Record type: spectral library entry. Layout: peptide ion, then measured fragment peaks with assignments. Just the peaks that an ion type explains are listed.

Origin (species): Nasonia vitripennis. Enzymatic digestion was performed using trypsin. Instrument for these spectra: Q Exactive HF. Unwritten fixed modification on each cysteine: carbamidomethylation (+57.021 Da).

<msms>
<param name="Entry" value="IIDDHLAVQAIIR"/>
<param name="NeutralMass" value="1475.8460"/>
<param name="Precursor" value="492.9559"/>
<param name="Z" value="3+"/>
<mzs>110.071 175.118 199.180 201.122 223.154 227.175 229.117 251.148 253.092 271.175 288.203 366.175 368.119 401.287 472.323 481.203 510.817 566.292 568.327 583.356 594.286 600.382 616.835 625.844 682.388 699.448 707.364 753.460 770.486 778.410 877.475 883.570</mzs>
<intensities>352 314 869 88 41 162 37 121 85 84 169 88 550 188 507 357 187 158 100 94 229 543 87 331 376 411 88 79 999 203 74 526</intensities>
<annotation>"imm H" "y1" "a2" "internal ID-CO" "internal HL-CO" "b2" "internal ID" "internal HL" "internal DH" "y2-NH3" "y2" "internal DHL" "internal DDH" "y3" "y4" "internal IDDH" "y9++" "a5" "y10++" "y5-NH3" "b5" "y5" "y11-H2O++" "y11++" "y12++" "y6" "b6" "y7-NH3" "y7" "b7" "b8" "y8"</annotation>
</msms>
Reliability: 99%